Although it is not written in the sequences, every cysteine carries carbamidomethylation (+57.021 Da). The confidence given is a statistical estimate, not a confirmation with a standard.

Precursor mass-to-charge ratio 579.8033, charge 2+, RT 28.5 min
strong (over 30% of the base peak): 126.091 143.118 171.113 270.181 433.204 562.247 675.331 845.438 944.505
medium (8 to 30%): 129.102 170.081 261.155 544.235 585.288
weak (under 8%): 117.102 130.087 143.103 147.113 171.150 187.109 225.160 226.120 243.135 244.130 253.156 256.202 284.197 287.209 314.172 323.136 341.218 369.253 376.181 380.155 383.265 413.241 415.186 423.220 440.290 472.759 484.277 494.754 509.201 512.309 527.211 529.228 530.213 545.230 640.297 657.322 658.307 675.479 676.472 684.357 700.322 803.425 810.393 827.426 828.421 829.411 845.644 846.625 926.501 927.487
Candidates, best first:
  AVVK(+86.00)LEGDNK - secure, 99%
Theoretical neutral mass: 1157.5928 Da | Intensity explained: 61% | Measured neutral mass: 1157.592 Da | Residues the ladder does not order: A1-V2
Labelled peaks: 147.11 y1, 261.16 y2, 376.18 y3, 433.20 y4, 562.25 y5, 675.33 y6, 494.75 y8 2+, 171.11 b2, 270.18 b3, 484.28 b4, 129.10 y1-H2O, 130.09 y1-NH3, 244.13 y2-NH3, 544.24 y5-H2O, 657.32 y6-H2O, 658.31 y6-NH3, 143.12 a2, 243.14 internal LE, 314.17 internal VK(+86.00), 413.24 internal VVK(+86.00), 415.19 internal LEGD

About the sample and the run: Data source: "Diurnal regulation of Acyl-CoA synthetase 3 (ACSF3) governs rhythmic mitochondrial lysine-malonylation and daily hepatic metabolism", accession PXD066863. The biological material was derived from Mus musculus. Digested with trypsin. The mass spectrometer used was Orbitrap Exploris 480, with HCD as the fragmentation method.